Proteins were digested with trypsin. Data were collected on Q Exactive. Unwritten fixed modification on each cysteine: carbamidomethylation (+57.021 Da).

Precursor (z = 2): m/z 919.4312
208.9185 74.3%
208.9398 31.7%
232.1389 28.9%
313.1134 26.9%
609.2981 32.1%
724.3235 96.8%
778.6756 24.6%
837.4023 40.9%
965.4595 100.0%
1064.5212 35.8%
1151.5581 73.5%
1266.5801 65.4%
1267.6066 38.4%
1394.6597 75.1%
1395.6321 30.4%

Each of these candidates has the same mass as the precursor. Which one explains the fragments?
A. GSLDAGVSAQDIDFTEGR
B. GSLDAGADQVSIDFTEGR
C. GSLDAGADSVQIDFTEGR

C; GSLDAGADSVQIDFTEGR. Matches (b and y ions) = 5 for A, 7 for B and 9 for C.

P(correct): 99%
Labelled peaks: y8+ at 965.4595; y6+ at 724.3235; y13+ at 1394.6597; y10+ at 1151.5581; y11+ at 1266.5801; y7+ at 837.4023; y9+ at 1064.5212; y5+ at 609.2981; y2+ at 232.1389